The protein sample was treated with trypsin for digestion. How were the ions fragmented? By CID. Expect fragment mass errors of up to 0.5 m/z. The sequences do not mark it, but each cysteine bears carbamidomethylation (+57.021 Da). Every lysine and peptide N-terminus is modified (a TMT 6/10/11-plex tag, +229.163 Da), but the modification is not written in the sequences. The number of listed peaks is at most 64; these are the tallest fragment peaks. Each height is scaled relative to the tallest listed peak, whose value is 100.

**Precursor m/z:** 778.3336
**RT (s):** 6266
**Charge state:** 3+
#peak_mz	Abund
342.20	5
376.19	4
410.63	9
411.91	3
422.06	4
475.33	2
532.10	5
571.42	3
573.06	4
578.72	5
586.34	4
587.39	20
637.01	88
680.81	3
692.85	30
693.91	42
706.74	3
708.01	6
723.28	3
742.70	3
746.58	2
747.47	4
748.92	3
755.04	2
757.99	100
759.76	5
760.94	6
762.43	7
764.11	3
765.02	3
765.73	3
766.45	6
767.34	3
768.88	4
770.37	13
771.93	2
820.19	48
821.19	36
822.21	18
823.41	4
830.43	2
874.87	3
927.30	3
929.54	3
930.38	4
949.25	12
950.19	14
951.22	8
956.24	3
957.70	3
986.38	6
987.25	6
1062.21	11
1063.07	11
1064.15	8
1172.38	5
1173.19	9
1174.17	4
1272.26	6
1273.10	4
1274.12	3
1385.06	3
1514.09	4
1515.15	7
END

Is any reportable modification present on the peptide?
No modifications to list.

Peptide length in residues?
It has 17 residues.

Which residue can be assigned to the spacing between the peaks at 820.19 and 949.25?
Measured gap 129.06 versus residue mass 129.04: a match to glutamate (E).

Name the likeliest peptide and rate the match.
{"CSCYEGWVLEPDGESCR": "99%"}

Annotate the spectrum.
422.06  y3
723.28  y6
820.19  y7
410.63  y7²⁺
949.25  y8
475.33  y8²⁺
1062.21  y9
637.01  b3
986.38  b6
1172.38  b7
692.85  b9²⁺
693.91  y12-H2O²⁺

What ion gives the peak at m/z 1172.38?
The ion b7 gives the peak at m/z 1172.38; it corresponds to the first 7 residues (CSCYEGW), charge 1+.

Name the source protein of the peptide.
Prolow-density lipoprotein receptor-related protein 1 (LRP1, Q07954, Homo sapiens), residues 1246 to 1262; the same sequence is also encoded elsewhere (other genes: 1).

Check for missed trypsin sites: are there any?
None present.

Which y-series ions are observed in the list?
y3, y6, y7, y8 and y9.